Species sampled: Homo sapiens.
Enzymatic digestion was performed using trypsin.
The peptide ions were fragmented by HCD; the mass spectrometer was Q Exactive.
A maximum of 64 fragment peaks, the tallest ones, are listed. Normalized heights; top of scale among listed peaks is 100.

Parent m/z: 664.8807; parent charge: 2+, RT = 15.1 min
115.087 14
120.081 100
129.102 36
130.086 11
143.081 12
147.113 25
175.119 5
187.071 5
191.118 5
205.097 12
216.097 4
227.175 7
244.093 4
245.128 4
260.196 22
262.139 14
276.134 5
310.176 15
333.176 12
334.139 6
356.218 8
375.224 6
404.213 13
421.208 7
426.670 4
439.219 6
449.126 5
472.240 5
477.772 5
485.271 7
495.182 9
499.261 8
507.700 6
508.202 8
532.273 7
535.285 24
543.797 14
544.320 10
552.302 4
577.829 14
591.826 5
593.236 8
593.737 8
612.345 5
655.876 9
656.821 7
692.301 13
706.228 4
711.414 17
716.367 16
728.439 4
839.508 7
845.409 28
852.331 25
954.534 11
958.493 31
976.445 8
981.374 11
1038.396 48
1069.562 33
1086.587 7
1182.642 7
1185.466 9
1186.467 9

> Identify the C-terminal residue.
Lysine, symbol K.

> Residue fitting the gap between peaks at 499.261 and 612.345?
The gap equals 113.084 and corresponds to leucine or isoleucine (L/I), which has a residue mass of 113.084.

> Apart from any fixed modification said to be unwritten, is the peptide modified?
No, none.

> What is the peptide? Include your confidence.
VRQDLVKDDIK
Certainty: 0.99
Other possibilities: none

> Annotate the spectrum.
147.11 → y1 +K
260.20 → y2 +I
375.22 → y3 +D
499.26 → b4
612.35 → b5 +L
711.41 → b6 +V
839.51 → b7 +K
954.53 → b8 +D
477.77 → b8 2+
1069.56 → b9 +D
535.29 → b9 2+
1182.64 → b10 +I
591.83 → b10 2+
129.10 → y1-H2O
130.09 → y1-NH3
472.24 → y4-H2O
655.88 → precursor-H2O 2+

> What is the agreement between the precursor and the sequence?
Theoretical m/z = 664.8803, thus error = +0.7 ppm.

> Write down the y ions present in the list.
y1, y2 and y3.

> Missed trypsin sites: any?
Cleavage did not occur after R2 and K7; the total is 2.

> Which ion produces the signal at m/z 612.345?
For m/z 612.345, the assignment is b5: the first 5 residues (VRQDL), charge 1+.